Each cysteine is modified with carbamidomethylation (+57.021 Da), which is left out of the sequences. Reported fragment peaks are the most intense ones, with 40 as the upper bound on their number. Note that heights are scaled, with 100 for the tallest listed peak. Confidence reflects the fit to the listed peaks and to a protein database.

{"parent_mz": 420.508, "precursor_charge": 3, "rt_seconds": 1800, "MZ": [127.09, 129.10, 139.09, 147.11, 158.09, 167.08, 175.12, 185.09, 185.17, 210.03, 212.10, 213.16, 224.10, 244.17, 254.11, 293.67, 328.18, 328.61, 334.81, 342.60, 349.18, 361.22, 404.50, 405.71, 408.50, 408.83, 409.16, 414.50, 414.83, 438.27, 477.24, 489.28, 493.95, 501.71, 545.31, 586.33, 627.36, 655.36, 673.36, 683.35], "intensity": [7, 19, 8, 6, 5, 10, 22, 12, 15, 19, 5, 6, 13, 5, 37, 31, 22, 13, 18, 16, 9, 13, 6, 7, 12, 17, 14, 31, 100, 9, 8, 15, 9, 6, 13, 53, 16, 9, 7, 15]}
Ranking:
1) QEMQEVQSSR and a potassium ion in place of a proton (+37.956 Da), position not fixed by the fragments - speculative
Observed mass: 1258.502 Da
Peak identities: prec-NH3+++ = 414.83, prec-H2O+++ = 414.50, y1 = 175.12, y8+++ = 334.81, y3 = 349.18, y4 = 477.24, y8++ = 501.71, y1-NH3 = 158.09

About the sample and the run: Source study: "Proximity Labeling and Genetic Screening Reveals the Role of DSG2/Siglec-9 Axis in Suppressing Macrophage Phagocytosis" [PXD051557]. Sample source (organism): Homo sapiens. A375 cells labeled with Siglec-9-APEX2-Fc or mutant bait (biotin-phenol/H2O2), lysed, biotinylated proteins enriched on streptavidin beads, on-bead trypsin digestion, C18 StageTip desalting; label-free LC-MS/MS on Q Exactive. The proteins were cleaved with trypsin. Fragmentation was carried out by HCD, with Q Exactive as the instrument.